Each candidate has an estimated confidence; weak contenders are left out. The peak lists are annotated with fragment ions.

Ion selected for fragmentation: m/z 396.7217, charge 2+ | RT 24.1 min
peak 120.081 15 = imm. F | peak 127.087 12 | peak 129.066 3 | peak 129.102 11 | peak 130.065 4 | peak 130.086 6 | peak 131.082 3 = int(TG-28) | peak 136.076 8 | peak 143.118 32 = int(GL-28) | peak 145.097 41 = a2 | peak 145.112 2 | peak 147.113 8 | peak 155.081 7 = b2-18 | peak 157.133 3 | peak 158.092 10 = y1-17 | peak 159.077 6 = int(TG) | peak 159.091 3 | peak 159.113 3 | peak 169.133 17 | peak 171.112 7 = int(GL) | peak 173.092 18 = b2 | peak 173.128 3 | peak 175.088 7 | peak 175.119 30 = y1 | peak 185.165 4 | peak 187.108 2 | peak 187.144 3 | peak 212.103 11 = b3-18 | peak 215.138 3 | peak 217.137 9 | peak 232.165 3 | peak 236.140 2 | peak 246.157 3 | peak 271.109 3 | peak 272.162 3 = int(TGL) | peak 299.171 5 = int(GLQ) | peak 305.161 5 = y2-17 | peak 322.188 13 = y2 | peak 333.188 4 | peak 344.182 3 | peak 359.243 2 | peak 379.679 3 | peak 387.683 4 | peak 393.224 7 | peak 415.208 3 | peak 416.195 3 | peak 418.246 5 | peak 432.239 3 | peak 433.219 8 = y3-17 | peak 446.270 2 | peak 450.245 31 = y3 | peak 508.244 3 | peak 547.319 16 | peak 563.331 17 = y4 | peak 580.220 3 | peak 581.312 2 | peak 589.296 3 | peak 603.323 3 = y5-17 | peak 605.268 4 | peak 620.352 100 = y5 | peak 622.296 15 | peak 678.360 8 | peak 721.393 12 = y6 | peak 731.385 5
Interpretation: ATGLQFR, probability 0.99
Chemical formula: C35H57N11O10; Error: -0.2 ppm; Share of listed intensity explained: 63%; Neutral mass: 791.429 Da; Residues whose order the peaks leave open: none

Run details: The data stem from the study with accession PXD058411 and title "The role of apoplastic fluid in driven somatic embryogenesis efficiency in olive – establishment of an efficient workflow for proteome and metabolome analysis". The biological material was derived from Olea europaea subsp. europaea. Sample details: strain: cultivar Galega vulgar, embryogenic line; material: conditioned culture medium (secretome). The digesting enzyme was trypsin. Recorded on Orbitrap Exploris 240.